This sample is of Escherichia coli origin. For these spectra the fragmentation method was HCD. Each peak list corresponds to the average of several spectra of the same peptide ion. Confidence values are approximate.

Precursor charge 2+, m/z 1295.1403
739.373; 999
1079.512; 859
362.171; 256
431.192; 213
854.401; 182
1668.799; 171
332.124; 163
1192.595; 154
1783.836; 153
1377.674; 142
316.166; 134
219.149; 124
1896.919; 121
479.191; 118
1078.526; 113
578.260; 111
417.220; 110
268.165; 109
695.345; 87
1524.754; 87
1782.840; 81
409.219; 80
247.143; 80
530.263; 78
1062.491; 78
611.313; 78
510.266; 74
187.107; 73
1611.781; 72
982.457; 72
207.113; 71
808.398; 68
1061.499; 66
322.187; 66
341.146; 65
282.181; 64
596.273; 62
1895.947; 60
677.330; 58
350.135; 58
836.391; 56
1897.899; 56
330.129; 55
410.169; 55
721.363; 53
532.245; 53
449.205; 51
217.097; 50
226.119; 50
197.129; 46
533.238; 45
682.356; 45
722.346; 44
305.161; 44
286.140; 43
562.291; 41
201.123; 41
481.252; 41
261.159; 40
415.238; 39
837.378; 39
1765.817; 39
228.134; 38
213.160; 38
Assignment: VFDFSVLNGSFGQLPGANGATTSFR - 98%
Chemical formula: C117H173N31O36; Protein's organism: Escherichia coli; Order not shown by the fragments: V1-F2, F4-S5, L7-L14, P15-N18, F24-R25
Peak annotations: y2 +FR = 322.187; y3 +S = 409.219; y4 +T = 510.266; y5 +T = 611.313; y6 +A = 682.356; y7 +G = 739.373; y11 = 1078.526; b2 +VF = 247.143; b3 +D = 362.171; b5 +FS = 596.273; b6 +V = 695.345; y2-NH3 = 305.161; y7-H2O = 721.363; y7-NH3 = 722.346; y8-NH3 = 836.391; y11-NH3 = 1061.499; b5-H2O = 578.260; b6-H2O = 677.330; a2 = 219.149; PGA internal = 226.119; LPG internal = 268.165; DFS-H2O internal = 332.124; DFS internal = 350.135; FDF internal = 410.169; DFSV internal = 449.205; y11-NH3 M+1 = 1062.491